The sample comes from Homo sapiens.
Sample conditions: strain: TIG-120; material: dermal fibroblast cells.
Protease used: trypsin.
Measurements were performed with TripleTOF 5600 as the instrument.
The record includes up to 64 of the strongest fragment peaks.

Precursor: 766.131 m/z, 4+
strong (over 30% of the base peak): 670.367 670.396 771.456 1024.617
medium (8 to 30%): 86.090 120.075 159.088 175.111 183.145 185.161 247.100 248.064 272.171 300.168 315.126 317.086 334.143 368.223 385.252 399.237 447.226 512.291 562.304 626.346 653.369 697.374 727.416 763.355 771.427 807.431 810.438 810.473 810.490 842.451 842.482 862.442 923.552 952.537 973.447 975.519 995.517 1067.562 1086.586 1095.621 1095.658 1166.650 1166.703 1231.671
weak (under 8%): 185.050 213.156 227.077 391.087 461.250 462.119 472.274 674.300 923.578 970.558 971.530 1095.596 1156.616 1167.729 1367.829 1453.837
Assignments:
mz,ion
213.156,b2
399.237,b3
512.291,y4
626.346,y5
697.374,y6
727.416,y14++
807.431,y15++
810.473,y7
923.552,y8
973.447,b8
1095.621,y10
1166.650,y11
1453.837,y14
Peptide: VLWLADC[Carbamidomethyl]DVSDSSC[Carbamidomethyl]SSLAATLLANHSLR (probable, 90%)
PTMs: carbamidomethylation on C7 and carbamidomethylation on C14
Elemental formula: C129H209N37O45S2
Theoretical neutral mass: 3060.4645 Da
Cleavages seen: 12 of 27
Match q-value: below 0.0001
Protein match: Ribonuclease inhibitor (RNH1, P13489)
Taxon: Homo sapiens
Stretches of unproven order: V1-L2, L4-D8, V9-S13, S15-L17, A19-T20, H25-R28